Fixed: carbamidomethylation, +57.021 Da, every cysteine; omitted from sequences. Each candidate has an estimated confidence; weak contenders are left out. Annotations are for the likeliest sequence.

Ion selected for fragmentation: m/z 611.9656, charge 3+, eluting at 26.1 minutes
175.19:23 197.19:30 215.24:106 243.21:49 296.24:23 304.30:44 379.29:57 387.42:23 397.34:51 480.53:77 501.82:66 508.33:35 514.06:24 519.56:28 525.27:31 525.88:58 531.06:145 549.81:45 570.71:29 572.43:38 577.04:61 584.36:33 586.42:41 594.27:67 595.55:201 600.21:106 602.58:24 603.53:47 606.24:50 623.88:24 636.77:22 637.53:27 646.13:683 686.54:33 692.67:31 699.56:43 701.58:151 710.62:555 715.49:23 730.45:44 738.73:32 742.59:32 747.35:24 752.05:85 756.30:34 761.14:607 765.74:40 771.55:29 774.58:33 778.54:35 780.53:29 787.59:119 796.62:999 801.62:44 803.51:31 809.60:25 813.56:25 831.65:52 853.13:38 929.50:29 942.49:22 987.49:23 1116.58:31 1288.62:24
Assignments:
175.19	y1
304.30	y2
480.53	y8++
595.55	y10++
646.13	y11++
710.62	y12++
761.14	y13++
796.62	y14++
853.13	y15++
243.21	b2
752.05	y13-H2O++
787.59	y14-H2O++
296.24	b3-H2O
215.24	a2
531.06	y9++ or b10++
701.58	b13++ or y12-H2O++
Leading candidate: ELATETETGELAREER (prob. 99%)
PTMs: none
Formula: C74H124N22O32
Theoretical neutral mass: 1832.8752 Da
Precursor error: -0.1 ppm
Matched intensity: 69%
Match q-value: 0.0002
Observed mass: 1832.875 Da
Order not shown by the fragments: E7-T8, G9-E14

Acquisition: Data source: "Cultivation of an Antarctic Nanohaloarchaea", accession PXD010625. Sample details: run type: fraction series; organism: Candidatus Nanohaloarchaeum antarcticus with Halorubrum lacusprofundi (enrichment co-culture); material: cells (whole cell protein extract); extract: SDS-PAGE gel slice, in-gel trypsin digest; fraction: gel slice below 52 kDa. Cleavage enzyme: trypsin. Note that the instrument was Orbitrap Fusion Lumos. Fragment masses are of low resolution, good to about 0.5 m/z.